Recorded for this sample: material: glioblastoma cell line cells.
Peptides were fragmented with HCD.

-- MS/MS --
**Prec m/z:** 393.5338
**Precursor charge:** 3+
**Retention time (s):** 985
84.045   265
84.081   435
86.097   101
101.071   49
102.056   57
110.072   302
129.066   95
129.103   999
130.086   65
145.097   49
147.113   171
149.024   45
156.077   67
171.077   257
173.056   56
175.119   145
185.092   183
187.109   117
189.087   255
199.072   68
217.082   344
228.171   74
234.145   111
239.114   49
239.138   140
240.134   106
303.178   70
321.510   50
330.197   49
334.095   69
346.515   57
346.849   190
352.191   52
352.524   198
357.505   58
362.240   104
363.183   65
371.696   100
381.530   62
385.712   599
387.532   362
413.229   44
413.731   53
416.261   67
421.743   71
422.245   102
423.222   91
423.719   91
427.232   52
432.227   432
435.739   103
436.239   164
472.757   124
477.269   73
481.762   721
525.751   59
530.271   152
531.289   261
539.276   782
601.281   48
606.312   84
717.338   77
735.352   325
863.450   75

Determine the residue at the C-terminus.
Lysine, symbol K.

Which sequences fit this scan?
TDVKEEDKSK
Posterior probability: 99%

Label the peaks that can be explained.
129.103 (y1-H2O), 539.276 (y9++), 481.762 (y8++), 84.081 (immonium K-NH3), 432.227 (y7++), 387.532 (prec-H2O+++), 217.082 (b2), 735.352 (y6), 84.045 (immonium E-H2O), 189.087 (a2), 147.113 (y1), 530.271 (y9-H2O++), 239.138 (y4++), 472.757 (y8-H2O++), 234.145 (y2), 362.240 (y3), 423.222 (y7-H2O++), 423.719 (y7-NH3++), 606.312 (y5), 717.338 (y6-H2O), 863.450 (y7), 228.171 (internal VK), 477.269 (y4), 199.072 (b2-H2O), 130.086 (y1-NH3), 102.056 (immonium E), 321.510 (y8+++)